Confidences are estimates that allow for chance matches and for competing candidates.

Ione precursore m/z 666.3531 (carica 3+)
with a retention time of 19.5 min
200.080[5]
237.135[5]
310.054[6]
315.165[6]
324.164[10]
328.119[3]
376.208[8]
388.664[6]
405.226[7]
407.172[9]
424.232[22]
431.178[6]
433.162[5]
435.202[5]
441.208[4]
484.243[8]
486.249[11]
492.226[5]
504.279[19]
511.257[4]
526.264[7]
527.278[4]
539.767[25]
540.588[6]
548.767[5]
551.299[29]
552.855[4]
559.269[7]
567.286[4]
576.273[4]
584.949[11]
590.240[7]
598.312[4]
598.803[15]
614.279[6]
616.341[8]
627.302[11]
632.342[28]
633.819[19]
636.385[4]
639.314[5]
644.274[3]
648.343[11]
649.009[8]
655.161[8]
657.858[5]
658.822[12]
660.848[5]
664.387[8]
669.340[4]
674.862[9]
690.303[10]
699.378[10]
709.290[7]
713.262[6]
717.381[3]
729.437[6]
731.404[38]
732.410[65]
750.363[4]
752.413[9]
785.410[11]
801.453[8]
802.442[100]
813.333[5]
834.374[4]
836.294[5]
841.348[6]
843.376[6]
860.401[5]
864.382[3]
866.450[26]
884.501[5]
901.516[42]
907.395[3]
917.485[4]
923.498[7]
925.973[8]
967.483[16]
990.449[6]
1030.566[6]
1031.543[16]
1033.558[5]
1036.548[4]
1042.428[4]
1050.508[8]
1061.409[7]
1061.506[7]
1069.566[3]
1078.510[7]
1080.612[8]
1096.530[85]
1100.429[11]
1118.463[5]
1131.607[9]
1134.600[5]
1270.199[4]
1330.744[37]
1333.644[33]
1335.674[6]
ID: HVSVQISDTEVAVQQQTK [99%]
Molecular formula: C84H141N25O31
Precursor error: +7.5 ppm
Intensity explained: 51%
Cleavages seen: 13 of 17
Peaks accounted for: 504.279 is y4, 632.342 is y5, 731.404 is y6, 802.442 is y7, 901.516 is y8, 1030.566 is y9, 1131.607 is y10, 1333.644 is y12, 237.135 is b2, 324.164 is b3, 551.299 is b5, 664.387 is b6, 376.208 is b7++, 866.450 is b8, 967.483 is b9, 484.243 is b9++, 1096.530 is b10, 548.767 is b10++, 598.312 is b11++, 633.819 is b12++, 925.973 is b17++, 785.410 is y7-NH3, 884.501 is y8-NH3, 658.822 is y12-NH3++, 405.226 is b4-H2O, 1078.510 is b10-H2O, 539.767 is b10-H2O++, 636.385 is a6, 315.165 is int(SVQ)

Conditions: Source species: Phytophthora nicotianae. Recorded for this sample: material: zoospore flagella membrane fraction; time: zoospore stage; medium: V8 liquid medium, then 2% water agar for 7 days, zoospores released in water; extract: membrane-enriched (Mem-PER), SDS-PAGE gel band in-gel tryptic digest. Protease used: trypsin. Data were collected on timsTOF Pro.